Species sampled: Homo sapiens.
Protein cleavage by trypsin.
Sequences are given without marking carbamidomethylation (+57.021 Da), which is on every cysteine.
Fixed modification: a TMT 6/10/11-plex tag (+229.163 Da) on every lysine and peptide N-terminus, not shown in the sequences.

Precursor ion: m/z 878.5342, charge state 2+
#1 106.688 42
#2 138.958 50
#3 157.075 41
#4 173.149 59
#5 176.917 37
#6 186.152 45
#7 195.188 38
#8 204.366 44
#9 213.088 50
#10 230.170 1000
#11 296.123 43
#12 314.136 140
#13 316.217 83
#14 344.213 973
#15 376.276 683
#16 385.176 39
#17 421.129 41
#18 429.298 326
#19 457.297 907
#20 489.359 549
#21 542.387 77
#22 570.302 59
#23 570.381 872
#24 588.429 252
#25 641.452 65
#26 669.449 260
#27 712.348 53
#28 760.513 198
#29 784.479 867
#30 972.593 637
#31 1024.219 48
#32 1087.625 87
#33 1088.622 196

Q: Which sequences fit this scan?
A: NLLVDPDTAVLK (high, 99%)

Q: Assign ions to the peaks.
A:
m/z 213.088: internal DP
m/z 230.170: intact tag
m/z 296.123: internal PDT-18
m/z 314.136: internal PDT
m/z 316.217: a1
m/z 344.213: b1
m/z 376.276: y1
m/z 429.298: a2
m/z 457.297: b2
m/z 489.359: y2
m/z 542.387: a3
m/z 570.381: b3
m/z 588.429: y3
m/z 641.452: y4-18
m/z 669.449: b4
m/z 760.513: y5
m/z 784.479: b5
m/z 972.593: y7
m/z 1087.625: y8

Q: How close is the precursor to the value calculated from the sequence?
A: The m/z calculates to 878.5347, so the error is -0.5 ppm.